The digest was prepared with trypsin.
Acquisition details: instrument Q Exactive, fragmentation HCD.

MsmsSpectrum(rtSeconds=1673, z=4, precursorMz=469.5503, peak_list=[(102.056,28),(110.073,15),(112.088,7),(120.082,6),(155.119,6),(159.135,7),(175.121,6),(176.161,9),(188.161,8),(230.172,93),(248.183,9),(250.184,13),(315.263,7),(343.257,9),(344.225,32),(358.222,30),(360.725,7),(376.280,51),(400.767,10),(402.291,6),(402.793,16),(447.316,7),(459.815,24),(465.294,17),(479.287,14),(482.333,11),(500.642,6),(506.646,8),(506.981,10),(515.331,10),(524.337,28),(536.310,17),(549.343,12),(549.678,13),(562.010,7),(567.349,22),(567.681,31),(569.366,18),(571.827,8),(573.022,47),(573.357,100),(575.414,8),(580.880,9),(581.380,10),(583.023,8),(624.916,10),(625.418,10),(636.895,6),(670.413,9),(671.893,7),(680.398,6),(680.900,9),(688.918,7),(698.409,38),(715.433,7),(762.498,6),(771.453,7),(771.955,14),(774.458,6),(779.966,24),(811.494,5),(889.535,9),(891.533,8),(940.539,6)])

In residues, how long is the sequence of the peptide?
Residues: 10.

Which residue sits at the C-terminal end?
It is lysine (K).

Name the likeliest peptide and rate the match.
{"[+229.1629]-LRSEIENAK[+229.1629]K[+229.1629]": 0.99}

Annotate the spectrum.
[(102.056, "immonium E"), (112.088, "immonium R-NH3"), (230.172, "tag ion"), (250.184, "b2 2+"), (315.263, "a1"), (343.257, "b1"), (358.222, "b4 2+"), (376.280, "y1"), (402.793, "y3 2+"), (459.815, "y4 2+"), (465.294, "precursor-NH3 4+"), (479.287, "b6 2+"), (482.333, "b2-NH3"), (500.642, "b9 3+"), (515.331, "y5-H2O 2+"), (524.337, "y5 2+"), (536.310, "b7 2+"), (569.366, "b3-NH3"), (571.827, "b8 2+"), (580.880, "y6 2+"), (581.380, "y6 2+ iso1"), (680.398, "y8-NH3 2+"), (680.900, "y8-NH3 2+ iso1"), (688.918, "y8 2+"), (698.409, "b4-NH3"), (715.433, "b4"), (811.494, "b5-NH3"), (940.539, "b6-NH3")]

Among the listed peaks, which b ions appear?
b1, b2, b4, b6, b7, b8 and b9.